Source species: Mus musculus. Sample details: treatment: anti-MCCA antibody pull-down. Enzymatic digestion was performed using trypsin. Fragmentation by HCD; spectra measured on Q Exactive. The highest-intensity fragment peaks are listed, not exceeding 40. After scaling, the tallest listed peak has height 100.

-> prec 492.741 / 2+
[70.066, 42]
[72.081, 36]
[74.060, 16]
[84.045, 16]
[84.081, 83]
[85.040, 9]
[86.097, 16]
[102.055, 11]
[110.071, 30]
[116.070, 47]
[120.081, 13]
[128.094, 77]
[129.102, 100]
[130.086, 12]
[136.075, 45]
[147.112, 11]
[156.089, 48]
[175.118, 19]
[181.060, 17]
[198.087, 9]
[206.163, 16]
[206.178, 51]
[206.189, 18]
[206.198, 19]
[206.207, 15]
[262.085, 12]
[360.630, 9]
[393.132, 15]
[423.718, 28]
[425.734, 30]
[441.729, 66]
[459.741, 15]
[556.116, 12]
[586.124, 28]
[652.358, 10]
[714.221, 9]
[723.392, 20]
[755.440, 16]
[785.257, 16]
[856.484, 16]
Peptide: NM(ox)AFKW(ox)R (prob. 0.35) / none of these (prob. 0.65)
Precursor neutral mass: 983.467 Da
Marked peaks: 175.118 [y1 +R]; 652.358 [y4 +FKW(ox)]; 723.392 [y5 +A]; 262.085 [b2 +NM(ox)]; 198.087 [b2-CH4SO]; 84.081 [imm(K-NH3)]; 120.081 [imm(F)]